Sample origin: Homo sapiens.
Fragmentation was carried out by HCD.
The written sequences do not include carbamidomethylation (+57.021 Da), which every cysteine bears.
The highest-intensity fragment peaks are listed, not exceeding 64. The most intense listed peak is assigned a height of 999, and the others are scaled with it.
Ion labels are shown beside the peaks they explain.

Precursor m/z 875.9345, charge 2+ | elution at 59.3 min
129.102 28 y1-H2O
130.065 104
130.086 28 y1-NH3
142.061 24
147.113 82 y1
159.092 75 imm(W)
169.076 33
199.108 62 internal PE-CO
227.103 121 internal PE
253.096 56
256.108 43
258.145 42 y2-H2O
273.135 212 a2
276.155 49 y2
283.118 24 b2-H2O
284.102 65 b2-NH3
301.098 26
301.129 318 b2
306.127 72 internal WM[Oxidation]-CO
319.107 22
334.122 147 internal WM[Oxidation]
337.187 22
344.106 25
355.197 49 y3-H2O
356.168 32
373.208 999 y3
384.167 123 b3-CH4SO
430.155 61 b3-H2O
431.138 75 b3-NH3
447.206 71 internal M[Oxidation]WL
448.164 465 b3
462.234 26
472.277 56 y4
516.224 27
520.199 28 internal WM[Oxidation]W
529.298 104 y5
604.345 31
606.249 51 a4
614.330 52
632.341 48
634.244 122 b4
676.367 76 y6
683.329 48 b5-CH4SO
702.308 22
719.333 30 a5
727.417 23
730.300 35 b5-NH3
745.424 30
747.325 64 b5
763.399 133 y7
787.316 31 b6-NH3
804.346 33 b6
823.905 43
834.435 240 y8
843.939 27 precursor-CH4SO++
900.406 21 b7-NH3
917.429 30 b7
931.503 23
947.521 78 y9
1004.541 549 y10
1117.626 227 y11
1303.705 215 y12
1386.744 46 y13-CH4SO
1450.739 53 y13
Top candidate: NWM[Oxidation]WLGIASFGVPEK, confident, 99%
PTMs: oxidation on M3 | Formula: C83H119N19O21S | Calculated monoisotopic mass: 1749.8549 Da | Mass error: -0.2 ppm | Intensity explained: 88% | Source protein: Protein Wnt-16 (WNT16, Q9UBV4) | Residues: 30-44 | Species: Homo sapiens